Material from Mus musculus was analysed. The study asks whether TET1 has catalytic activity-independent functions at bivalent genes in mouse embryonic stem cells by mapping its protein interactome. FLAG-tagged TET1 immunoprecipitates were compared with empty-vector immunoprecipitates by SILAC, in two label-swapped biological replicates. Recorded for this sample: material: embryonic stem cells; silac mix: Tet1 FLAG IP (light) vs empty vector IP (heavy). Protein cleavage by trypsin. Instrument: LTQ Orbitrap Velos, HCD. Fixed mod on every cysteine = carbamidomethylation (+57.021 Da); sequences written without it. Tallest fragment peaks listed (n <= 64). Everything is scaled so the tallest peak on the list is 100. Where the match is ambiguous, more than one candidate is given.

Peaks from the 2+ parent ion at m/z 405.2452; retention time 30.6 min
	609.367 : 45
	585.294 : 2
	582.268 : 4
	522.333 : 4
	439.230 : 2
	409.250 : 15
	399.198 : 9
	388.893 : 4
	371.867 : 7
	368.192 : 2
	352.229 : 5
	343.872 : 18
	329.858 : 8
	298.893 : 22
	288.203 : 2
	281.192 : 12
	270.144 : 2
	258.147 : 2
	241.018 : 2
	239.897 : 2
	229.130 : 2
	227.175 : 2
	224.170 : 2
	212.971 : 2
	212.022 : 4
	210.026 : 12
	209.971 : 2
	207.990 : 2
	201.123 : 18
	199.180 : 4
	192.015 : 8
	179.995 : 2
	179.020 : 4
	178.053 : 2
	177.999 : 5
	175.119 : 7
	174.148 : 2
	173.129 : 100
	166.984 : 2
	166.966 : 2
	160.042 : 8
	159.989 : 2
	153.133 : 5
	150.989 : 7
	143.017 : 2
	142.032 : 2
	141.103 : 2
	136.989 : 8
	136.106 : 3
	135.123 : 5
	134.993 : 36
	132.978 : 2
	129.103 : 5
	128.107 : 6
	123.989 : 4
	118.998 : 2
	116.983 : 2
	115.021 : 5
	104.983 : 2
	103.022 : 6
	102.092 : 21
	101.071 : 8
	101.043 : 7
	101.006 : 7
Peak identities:
* 153.133 = y1 +K(+6)
* 224.170 = y2 +A
* 281.192 = y3 +G
* 352.229 = y4 +A
* 409.250 = y5 +G
* 522.333 = y6 +L
* 609.367 = y7 +S
* 201.123 = b2 +TV
* 135.123 = y1-H2O
* 136.106 = y1-NH3
* 270.144 = b3-H2O
* 173.129 = a2
* 258.147 = int SLG
Proposed peptide: TVSLGAGAK(+6) (0.99)
Theoretical neutral mass: 808.4750 Da | Error: +1.0 ppm | Share of listed intensity explained: 43% | Cleavages seen: 7 of 8 | Protein match: Nucleophosmin (Npm1, Q61937) | Protein positions: 46-54 | Protein's organism: Mus musculus | Observed mass: 808.476 Da | Residues whose order the peaks leave open: T1-V2